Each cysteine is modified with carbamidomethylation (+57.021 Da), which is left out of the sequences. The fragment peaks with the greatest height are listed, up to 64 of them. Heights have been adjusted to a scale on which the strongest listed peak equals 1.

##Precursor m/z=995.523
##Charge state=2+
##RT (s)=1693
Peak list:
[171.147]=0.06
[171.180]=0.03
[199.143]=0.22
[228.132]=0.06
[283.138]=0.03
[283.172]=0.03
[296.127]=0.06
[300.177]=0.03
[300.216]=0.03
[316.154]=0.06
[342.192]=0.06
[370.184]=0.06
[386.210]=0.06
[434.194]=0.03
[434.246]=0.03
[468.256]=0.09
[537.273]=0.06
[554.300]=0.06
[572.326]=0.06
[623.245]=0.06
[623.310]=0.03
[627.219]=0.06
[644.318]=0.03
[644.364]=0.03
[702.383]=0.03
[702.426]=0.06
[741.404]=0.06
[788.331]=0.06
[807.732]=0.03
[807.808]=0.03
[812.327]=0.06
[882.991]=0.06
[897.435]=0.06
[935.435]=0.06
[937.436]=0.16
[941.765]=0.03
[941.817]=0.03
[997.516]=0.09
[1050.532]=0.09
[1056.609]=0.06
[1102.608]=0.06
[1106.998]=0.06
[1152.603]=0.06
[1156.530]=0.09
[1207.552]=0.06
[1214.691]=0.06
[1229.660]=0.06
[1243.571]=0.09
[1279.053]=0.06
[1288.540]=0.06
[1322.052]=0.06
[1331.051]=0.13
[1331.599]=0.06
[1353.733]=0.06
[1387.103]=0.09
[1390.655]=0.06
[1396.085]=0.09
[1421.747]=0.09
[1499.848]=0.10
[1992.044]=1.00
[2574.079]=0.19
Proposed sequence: NLASVSKEILGTAQSVGCR (about even)
Assigned peaks:
| m/z | ion |
|---|---|
| 935.435 | y9 |
| 228.132 | b2 |
| 386.210 | b4 |
| 554.300 | b6-18 |
| 741.404 | b15-18(2+) |

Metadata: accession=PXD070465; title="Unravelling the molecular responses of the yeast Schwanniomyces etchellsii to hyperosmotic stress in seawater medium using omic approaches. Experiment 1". Digestion enzyme: trypsin. Analysis was carried out on TripleTOF 6600+.